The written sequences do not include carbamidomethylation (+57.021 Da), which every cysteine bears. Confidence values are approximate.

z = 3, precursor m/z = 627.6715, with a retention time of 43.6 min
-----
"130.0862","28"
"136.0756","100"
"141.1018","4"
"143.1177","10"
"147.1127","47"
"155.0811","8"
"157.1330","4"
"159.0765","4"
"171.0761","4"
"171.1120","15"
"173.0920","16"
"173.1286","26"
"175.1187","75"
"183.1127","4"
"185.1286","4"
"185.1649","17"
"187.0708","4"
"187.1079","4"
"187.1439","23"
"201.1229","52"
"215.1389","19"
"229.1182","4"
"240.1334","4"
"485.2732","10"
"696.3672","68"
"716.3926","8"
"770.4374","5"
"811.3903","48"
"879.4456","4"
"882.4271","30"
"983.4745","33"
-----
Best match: KGLADTALKTAN[Deamidated]SGYLTR
Probability correct: 0.90
Close rivals: none found
Modifications: deamidation on N12
Chemical formula: C81H137N23O28
Intensity explained: 70%
Measured neutral mass: 1879.993 Da
Order not shown by the fragments: K1-D5, T6-L8, S13-T17
Ion assignments:
- 136.0756: immonium Y
- 141.1018: b3-H2O++
- 143.1177: internal GL-CO
- 155.0811: internal TA-H2O
- 157.1330: internal LA-CO
- 159.0765: internal AD-CO
- 171.1120: internal GL
- 173.0920: internal TA
- 175.1187: y1+
- 185.1286: internal LA
- 187.0708: internal AD
- 187.1439: internal LT-CO
- 215.1389: internal LT
- 485.2732: b5+
- 696.3672: y6+
- 770.4374: b8+
- 811.3903: y7+
- 882.4271: y8+
- 983.4745: y9+

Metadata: Protease used: trypsin. The mass spectrometer used for acquisition was Q Exactive.